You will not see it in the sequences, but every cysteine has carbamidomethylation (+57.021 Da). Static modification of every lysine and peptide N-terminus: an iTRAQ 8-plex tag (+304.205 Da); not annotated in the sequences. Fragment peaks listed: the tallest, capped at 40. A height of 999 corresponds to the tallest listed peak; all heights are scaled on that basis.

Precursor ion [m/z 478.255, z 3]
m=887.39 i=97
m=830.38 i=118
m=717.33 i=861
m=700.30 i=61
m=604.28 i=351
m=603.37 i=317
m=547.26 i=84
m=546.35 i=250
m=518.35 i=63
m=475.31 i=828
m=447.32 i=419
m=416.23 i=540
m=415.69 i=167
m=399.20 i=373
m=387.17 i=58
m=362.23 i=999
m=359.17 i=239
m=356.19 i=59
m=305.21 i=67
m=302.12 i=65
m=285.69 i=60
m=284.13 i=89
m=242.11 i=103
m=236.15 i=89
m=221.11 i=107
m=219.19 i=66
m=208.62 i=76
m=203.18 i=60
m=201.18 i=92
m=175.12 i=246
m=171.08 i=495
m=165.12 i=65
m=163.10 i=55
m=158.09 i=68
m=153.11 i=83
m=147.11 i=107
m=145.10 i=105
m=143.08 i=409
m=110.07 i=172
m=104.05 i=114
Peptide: GLAGP(+15.99)P(+15.99)GMP(+15.99)GAR
Estimated probability: 0.75
Lower-ranked matches: another sequence or form (confidence 0.25)
Peak annotations: y1 = 175.12, y4 = 416.23, y4^2+ = 208.62, y5 = 547.26, y6 = 604.28, y7 = 717.33, y7^2+ = 359.17, y8 = 830.38, y8^2+ = 415.69, y9 = 887.39, b1 = 362.23, b2 = 475.31, b3 = 546.35, b4 = 603.37, y1-17 = 158.09, y4-17 = 399.20, y7-17 = 700.30, a2 = 447.32, a3 = 518.35, int(GP(+15.99)-28) = 143.08, int(GP(+15.99)) = 171.08, int(AGP(+15.99)) = 242.11, int(GP(+15.99)P(+15.99)) = 284.13, int(P(+15.99)GM) = 302.12, imm. M = 104.05, cleaved tag = 305.21

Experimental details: Derived from Capra hircus. Conditions of this sample: strain: Anhui white goat; material: ovary; itraq mix: prepubertal and pubertal ovaries. Proteins were subjected to digestion with trypsin. The instrument in this experiment was Q Exactive HF.